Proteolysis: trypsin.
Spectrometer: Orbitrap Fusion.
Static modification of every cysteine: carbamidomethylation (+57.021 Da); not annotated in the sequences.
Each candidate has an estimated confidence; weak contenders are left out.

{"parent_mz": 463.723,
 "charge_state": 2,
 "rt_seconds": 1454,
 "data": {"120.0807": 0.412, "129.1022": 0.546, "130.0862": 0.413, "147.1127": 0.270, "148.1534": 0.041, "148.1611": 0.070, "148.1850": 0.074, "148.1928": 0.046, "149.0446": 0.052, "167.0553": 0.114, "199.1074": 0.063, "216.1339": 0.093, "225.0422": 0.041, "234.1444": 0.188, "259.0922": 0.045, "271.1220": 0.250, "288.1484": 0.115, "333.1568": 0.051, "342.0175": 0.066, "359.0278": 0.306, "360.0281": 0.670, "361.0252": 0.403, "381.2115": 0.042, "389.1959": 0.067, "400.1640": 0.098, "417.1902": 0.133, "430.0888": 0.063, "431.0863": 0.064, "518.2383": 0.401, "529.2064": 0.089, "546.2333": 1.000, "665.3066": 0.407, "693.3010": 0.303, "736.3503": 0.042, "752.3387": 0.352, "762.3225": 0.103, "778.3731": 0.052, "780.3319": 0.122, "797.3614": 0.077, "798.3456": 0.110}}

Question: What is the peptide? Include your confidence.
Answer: MREEFSK
Estimated confidence: secure
Other possibilities: -

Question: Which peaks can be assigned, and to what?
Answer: 546.2333 b4, 129.1022 y1-H2O, 130.0862 y1-NH3, 120.0807 Imm-F, 665.3066 a5, 518.2383 a4, 752.3387 a6, 693.3010 b5, 147.1127 y1, 271.1220 b2-NH3, 234.1444 y2, 417.1902 b3, 780.3319 b6, 288.1484 b2, 762.3225 b6-H2O, 400.1640 b3-NH3, 216.1339 y2-H2O, 529.2064 b4-NH3, 389.1959 a3, 778.3731 y6-NH3, 259.0922 int. EE, 381.2115 y3

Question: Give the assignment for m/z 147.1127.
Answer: Peak at m/z 147.1127, assigned y1: the last residue (K), charge 1+.